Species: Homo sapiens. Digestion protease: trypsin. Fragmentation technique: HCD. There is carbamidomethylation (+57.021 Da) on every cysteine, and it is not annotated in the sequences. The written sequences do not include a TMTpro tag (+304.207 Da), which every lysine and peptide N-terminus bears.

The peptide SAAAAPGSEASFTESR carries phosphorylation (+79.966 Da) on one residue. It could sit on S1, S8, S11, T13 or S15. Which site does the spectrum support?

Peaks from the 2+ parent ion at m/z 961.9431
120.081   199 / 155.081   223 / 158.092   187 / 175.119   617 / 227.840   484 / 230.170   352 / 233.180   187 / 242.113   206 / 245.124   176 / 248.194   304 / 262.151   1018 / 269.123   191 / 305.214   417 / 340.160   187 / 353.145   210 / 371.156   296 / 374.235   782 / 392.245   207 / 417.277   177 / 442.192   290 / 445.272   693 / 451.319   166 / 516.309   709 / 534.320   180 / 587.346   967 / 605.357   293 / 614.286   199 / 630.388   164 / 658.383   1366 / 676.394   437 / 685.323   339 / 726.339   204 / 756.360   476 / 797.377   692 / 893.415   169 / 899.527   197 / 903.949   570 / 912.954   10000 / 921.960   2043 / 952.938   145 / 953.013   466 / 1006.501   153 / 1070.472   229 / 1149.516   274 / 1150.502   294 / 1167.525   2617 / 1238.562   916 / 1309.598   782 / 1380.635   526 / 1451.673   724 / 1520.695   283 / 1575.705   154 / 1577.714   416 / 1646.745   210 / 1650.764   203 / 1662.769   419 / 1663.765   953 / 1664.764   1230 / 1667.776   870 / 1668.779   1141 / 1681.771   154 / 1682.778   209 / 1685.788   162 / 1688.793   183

The peptide is S(ph)AAAAPGSEASFTESR; the site is S1. Placement on S1 fits y11 at 1167.525, y12 at 1238.562 and y13 at 1309.598; placement on S8 does not. The modification must be on S1, not on S11, to fit y11 at 1167.525, y12 at 1238.562 and y13 at 1309.598. There is a fit between y11 at 1167.525, y12 at 1238.562 and y13 at 1309.598 and S1, and none between y11 at 1167.525, y12 at 1238.562 and y13 at 1309.598 and T13.

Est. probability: 99%
Matched peaks:
  120.081 Imm-F
  155.081 int PG
  158.092 y1-NH3
  175.119 y1
  242.113 int PGS
  245.124 y2-NH3
  262.151 y2
  305.214 whole tag
  371.156 int PGSE
  442.192 int PGSEA
  445.272 b2-H3PO4
  516.309 b3-H3PO4
  587.346 b4-H3PO4
  614.286 b3
  658.383 b5-H3PO4
  685.323 b4
  726.339 y6
  756.360 b5
  797.377 y7
  912.954 precursor-H3PO4^2+
  952.938 precursor-H2O^2+
  1070.472 y10
  1149.516 y11-H2O
  1150.502 y11-NH3
  1167.525 y11
  1238.562 y12
  1309.598 y13
  1380.635 y14
  1451.673 y15